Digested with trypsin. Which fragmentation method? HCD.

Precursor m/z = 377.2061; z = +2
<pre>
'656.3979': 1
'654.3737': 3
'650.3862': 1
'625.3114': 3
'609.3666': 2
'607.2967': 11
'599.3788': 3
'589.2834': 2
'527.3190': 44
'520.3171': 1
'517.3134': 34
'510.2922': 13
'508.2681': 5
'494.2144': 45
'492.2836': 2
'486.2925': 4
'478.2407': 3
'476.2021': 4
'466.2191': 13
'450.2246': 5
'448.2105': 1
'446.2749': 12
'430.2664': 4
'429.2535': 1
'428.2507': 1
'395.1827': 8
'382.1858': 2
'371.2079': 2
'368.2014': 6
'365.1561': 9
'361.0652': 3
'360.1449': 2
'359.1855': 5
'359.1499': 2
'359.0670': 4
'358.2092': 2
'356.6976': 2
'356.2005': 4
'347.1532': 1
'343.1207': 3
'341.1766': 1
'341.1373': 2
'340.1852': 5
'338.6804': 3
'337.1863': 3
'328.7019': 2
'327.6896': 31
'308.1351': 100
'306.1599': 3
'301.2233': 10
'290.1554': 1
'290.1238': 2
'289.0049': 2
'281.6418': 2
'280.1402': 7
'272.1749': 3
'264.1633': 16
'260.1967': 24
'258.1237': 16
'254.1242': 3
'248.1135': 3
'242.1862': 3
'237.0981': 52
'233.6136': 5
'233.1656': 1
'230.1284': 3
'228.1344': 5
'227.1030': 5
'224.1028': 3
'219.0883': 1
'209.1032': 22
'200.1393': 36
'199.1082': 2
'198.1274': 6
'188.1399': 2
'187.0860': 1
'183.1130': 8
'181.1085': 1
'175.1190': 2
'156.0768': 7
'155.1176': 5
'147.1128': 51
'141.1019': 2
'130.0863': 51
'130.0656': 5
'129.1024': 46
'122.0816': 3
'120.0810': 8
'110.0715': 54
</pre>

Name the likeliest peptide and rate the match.
(ac)-GHAWLK (prob. 0.98)

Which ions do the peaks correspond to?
{"147.11": "y1", "260.20": "y2", "446.27": "y3", "517.31": "y4", "654.37": "y5", "327.69": "y5++", "237.10": "b2", "308.14": "b3", "494.21": "b4", "607.30": "b5", "129.10": "y1-H2O", "130.09": "y1-NH3", "242.19": "y2-H2O", "429.25": "y3-NH3", "219.09": "b2-H2O", "290.12": "b3-H2O", "476.20": "b4-H2O", "589.28": "b5-H2O", "209.10": "a2", "280.14": "a3", "466.22": "a4", "368.20": "p-H2O++", "230.13": "int(AW-CO)", "258.12": "int(AW)", "371.21": "int(AWL)", "395.18": "int(HAW)", "508.27": "int(HAWL)", "110.07": "imm. H"}

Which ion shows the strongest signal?
The ion at m/z 308.1351 is b3, corresponding to the first 3 residues (GHA), charge 1+.